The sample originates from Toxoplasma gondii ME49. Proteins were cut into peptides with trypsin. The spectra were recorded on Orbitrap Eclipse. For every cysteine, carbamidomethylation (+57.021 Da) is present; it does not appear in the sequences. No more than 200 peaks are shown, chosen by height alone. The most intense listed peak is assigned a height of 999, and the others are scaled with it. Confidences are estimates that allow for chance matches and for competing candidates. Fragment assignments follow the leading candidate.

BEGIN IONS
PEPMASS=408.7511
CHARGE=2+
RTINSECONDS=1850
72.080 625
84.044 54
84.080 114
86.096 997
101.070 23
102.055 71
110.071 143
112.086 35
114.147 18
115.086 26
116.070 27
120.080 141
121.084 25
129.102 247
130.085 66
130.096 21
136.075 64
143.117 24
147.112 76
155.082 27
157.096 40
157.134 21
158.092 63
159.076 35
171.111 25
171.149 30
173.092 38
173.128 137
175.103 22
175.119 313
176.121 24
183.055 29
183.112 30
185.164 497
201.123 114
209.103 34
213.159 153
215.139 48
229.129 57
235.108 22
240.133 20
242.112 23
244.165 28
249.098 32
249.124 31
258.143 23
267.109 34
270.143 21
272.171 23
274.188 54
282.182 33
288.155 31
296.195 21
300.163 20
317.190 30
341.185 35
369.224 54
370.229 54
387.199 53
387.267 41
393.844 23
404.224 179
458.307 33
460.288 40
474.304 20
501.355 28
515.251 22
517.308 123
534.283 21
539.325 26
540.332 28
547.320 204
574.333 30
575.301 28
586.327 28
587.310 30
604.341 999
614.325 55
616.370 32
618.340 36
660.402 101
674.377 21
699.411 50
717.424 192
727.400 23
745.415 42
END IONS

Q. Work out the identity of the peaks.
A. 175.12 y1+ | 317.19 y3+ | 404.22 y4+ | 517.31 y5+ | 604.34 y6+ | 717.42 y7+ | 213.16 b2+ | 158.09 y1-NH3+ | 229.13 y2-NH3+ | 300.16 y3-NH3+ | 387.20 y4-NH3+ | 586.33 y6-H2O+ | 587.31 y6-NH3+ | 699.41 y7-H2O+ | 282.18 b3-H2O+ | 185.16 a2+ | 159.08 int. SA | 173.13 int. LS-CO | 183.11 int. LS-H2O | 201.12 int. LS | 270.14 int. SLS-H2O | 288.16 int. SLS | 72.08 imm(V) | 86.10 imm(L/I) | 112.09 imm(R-NH3) | 176.12 y1+ M+1

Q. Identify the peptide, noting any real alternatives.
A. VLSLSAAR
Confidence: very strong